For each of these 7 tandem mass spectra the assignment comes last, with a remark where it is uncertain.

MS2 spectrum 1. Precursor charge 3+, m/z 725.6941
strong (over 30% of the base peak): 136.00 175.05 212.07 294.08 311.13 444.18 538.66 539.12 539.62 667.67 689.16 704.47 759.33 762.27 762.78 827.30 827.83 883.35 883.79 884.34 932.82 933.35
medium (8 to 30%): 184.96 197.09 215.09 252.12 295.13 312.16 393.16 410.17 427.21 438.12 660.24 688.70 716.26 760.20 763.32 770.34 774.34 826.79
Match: none found

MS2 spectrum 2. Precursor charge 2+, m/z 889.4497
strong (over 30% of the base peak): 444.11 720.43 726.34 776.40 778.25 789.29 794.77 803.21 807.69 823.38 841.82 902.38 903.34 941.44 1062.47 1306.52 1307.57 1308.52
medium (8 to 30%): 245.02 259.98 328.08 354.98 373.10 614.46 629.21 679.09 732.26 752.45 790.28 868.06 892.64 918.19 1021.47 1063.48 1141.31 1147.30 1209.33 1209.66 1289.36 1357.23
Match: LGSDVPFC(+57.02)IGGGTALGTR
Certainty: probable, 90%
Annotated peaks:
ion	m/z
y8	732.26
y9	789.29
y10	902.38
y11	1062.47
y12	1209.33
y13	1306.52
b4	373.10
b4-H2O	354.98
a5	444.11
y9 iso1	790.28
y11 iso1	1063.48

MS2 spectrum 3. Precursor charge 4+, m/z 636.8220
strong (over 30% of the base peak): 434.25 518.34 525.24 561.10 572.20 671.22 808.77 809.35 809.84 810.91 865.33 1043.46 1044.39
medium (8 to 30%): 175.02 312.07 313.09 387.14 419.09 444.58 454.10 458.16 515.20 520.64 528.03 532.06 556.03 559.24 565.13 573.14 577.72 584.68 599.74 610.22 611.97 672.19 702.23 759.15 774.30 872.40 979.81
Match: unidentified

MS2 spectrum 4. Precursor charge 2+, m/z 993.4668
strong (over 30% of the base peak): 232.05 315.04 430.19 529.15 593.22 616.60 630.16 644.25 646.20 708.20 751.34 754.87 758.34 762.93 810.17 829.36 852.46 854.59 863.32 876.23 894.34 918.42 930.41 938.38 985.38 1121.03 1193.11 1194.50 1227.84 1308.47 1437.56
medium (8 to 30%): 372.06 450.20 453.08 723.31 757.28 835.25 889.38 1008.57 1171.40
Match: no peptide assigned

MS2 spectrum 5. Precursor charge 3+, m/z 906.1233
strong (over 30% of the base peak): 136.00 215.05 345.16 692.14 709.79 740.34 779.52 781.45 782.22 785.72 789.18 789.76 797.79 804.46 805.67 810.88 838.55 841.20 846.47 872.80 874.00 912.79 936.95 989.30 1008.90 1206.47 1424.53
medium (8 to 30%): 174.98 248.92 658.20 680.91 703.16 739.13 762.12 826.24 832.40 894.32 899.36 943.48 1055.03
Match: no reliable match

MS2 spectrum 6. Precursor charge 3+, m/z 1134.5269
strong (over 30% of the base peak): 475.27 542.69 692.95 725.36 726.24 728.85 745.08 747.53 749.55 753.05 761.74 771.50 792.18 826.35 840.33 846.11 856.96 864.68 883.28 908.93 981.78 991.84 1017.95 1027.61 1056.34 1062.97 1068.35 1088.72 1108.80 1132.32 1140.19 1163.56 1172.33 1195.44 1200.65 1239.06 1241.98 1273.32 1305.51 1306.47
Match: unidentified

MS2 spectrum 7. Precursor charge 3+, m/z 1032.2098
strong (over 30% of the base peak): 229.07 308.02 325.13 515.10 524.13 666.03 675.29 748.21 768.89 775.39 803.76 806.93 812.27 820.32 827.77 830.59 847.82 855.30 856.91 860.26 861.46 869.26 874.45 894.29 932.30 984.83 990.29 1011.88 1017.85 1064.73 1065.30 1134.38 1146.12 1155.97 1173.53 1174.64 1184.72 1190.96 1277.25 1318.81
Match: unidentified

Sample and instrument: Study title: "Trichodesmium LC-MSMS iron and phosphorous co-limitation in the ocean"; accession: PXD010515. The sample material stems from Trichodesmium erythraeum IMS101. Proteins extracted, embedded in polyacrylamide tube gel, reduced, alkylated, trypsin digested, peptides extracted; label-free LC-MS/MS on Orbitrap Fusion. Digestion was done with trypsin. Instrument: Orbitrap Fusion. Low-resolution MS/MS; allow 0.5 m/z on fragment masses.